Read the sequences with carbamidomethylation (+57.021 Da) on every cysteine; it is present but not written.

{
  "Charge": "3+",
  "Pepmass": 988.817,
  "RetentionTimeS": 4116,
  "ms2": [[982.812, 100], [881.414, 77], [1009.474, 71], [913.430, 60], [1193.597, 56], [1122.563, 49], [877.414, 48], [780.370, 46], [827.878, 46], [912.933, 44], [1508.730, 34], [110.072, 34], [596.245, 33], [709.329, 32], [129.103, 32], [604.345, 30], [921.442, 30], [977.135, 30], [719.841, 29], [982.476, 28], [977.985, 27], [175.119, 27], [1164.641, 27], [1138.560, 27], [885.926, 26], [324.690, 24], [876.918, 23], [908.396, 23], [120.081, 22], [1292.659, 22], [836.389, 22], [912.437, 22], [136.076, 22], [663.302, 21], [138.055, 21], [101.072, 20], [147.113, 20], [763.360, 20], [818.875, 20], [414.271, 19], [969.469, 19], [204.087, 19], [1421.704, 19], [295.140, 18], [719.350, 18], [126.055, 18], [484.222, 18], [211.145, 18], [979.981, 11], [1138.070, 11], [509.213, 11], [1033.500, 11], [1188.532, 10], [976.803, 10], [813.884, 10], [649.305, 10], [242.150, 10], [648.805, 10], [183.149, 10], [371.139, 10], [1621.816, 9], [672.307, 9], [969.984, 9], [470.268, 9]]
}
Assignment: QSSSEGIHLEHHLSEVALQTALSCSSR picked at isotope +1, probability 0.90
PTMs: only the fixed ones
Chemical formula: C122H199N39O45S
Theoretical neutral mass: 2962.4203 Da
Intensity explained: 70%
Backbone bonds with an ion: 14 of 26
Protein: Protein furry homolog-like (FRYL, O94915)
Protein positions: 1797-1823
Order not fixed by the main ion series: Q1-I7, H8-H12, C24-S26
Fragment matches: 982.812 -> p-NH3³⁺, 881.414 -> y8, 1009.474 -> y9, 913.430 -> b17-NH3²⁺ M+1, 1193.597 -> y11, 1122.563 -> y10, 877.414 -> b16-NH3²⁺, 780.370 -> y7, 827.878 -> b15-NH3²⁺, 912.933 -> b17-NH3²⁺, 1508.730 -> y14, 110.072 -> H immonium, 596.245 -> y5, 709.329 -> y6, 921.442 -> b17²⁺, 719.841 -> b13-NH3²⁺, 982.476 -> p-H2O³⁺, 977.985 -> b18²⁺, 175.119 -> y1, 885.926 -> b16²⁺, 876.918 -> b16-H2O²⁺, 1292.659 -> y12, 836.389 -> b15²⁺, 912.437 -> b17-H2O²⁺, 663.302 -> b12-NH3²⁺, 101.072 -> a1, 763.360 -> b14-NH3²⁺, 969.469 -> b18-NH3²⁺, 1421.704 -> y13, 719.350 -> b13-H2O²⁺, 1138.070 -> y20²⁺, 509.213 -> y4, 1033.500 -> b19-NH3²⁺, 1188.532 -> b11-NH3, 242.150 -> LQ internal, 1621.816 -> y15

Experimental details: Source organism: Homo sapiens. The sample: material: kidney tissue; method: LC-MS/MS, Q Exactive HF. The digest was prepared with trypsin. Which fragmentation method? HCD.